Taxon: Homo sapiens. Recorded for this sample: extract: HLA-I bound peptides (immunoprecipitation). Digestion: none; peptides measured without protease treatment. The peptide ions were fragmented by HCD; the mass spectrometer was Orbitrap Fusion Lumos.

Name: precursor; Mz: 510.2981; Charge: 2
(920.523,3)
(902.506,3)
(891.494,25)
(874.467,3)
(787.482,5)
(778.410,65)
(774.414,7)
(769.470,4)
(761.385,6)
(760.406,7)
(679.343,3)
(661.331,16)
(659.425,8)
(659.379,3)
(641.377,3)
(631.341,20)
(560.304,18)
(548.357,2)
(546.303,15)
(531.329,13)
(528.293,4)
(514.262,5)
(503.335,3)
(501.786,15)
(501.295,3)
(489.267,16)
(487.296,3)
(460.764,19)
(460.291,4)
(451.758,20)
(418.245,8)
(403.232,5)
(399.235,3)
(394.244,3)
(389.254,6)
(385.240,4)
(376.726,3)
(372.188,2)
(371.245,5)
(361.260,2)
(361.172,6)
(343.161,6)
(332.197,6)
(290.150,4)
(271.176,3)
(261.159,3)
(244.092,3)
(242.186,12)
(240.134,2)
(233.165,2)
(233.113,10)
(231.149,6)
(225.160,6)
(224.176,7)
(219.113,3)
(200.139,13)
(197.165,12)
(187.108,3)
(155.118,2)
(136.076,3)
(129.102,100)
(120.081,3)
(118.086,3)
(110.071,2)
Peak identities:
mz,ion
118.086,y1
233.113,y2
361.172,y3
489.267,y4
560.304,y5
631.341,y6
778.410,y7
891.494,y8
242.186,b2
389.254,b3
460.291,b4
531.329,b5
659.425,b6
787.482,b7
394.244,b7^2+
902.506,b8
451.758,b8^2+
343.161,y3-H2O
760.406,y7-H2O
761.385,y7-NH3
874.467,y8-NH3
224.176,b2-H2O
225.160,b2-NH3
371.245,b3-H2O
769.470,b7-H2O
385.240,b7-H2O^2+
361.260,a3
503.335,a5
501.295,precursor-H2O^2+
501.786,precursor-NH3^2+
200.139,int. AK
219.113,int. FA
233.165,int. LF-CO
244.092,int. QD
261.159,int. LF
271.176,int. AAK
290.150,int. FAA
332.197,int. LFA
372.188,int. KQD
399.235,int. AAKQ
403.232,int. LFAA
418.245,int. FAAK
120.081,imm(F)
Suggested sequence: KLFAAKQDV [confident, 99%]
Modifications: none
Precursor mass error: +0.5 ppm
Share of listed intensity explained: 63%
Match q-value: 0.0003